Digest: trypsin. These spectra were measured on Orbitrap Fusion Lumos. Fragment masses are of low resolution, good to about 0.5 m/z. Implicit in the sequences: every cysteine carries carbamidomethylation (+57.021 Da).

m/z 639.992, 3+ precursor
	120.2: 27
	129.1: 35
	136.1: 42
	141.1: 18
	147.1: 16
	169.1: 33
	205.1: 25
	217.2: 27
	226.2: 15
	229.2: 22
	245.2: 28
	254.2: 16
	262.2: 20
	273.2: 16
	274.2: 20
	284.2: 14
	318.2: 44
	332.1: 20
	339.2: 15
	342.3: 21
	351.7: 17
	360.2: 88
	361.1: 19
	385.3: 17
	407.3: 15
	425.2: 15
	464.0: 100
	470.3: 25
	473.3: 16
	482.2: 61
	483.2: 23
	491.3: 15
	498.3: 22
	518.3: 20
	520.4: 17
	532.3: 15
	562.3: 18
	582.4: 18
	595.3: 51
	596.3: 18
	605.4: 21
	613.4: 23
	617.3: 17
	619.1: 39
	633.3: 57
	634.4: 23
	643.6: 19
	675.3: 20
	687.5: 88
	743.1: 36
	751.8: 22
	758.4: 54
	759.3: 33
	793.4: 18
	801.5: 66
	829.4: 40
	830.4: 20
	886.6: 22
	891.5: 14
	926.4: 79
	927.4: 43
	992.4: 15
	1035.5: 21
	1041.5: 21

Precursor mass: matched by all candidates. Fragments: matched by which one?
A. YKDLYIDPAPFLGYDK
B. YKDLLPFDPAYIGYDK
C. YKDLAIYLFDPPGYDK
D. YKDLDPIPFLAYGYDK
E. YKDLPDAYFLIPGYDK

The answer is B, YKDLLPFDPAYIGYDK. Matched b and y ions stand at 11 for A, 16 for B, 9 for C, 9 for D and 10 for E.

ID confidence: near certain
Fragment matches:
mz,ion
147.1,y1
262.2,y2
425.2,y3
482.2,y4
595.3,y5
758.4,y6
829.4,y7
926.4,y8
464.0,y8++
1041.5,y9
643.6,y11++
520.4,b4
633.3,b5
992.4,b8
886.6,b15++
129.1,y1-H2O
274.2,b2-H2O
407.3,b3 or y3-H2O
120.2,F immonium
136.1,Y immonium
483.2,y4 isotope
596.3,y5 isotope
634.4,b5 isotope
759.3,y6 isotope
830.4,y7 isotope
927.4,y8 isotope